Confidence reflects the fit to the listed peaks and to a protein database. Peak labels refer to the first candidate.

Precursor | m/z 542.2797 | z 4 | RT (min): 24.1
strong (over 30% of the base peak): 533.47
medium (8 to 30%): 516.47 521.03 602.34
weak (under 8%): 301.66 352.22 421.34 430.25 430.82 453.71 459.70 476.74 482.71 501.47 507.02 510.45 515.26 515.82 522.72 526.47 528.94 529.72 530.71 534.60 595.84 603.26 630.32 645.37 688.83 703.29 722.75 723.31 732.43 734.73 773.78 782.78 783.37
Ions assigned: 602.34 [y5], 301.66 [y5²⁺], 703.29 [y6], 645.37 [b11²⁺], 732.43 [b13²⁺], 603.26 [y5 M+1]
Sequence: (+304.21)-GHQGHVAAGAVSSTPSNER
Probability correct: 90%
Alternatives: nothing close
Chemical formula: C83[13C]7H145N29[15N]2O31 | Monoisotopic mass: 2165.0898 Da | Precursor error: -0.1 ppm | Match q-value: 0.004 | Protein: Synemin (Synm, Q70IV5) | Position in protein: 475-493 | Precursor neutral mass: 2165.090 Da

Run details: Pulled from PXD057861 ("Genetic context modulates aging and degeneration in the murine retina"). Species of origin: Mus musculus. Recorded for this sample: material: retina; mixed conditions: nine mouse strains at 4, 12 and 18 months, both sexes, plus pooled carrier channel. Protease used: trypsin. Acquired on Orbitrap Eclipse with CID. MS2 resolution: low (0.5 m/z tolerance).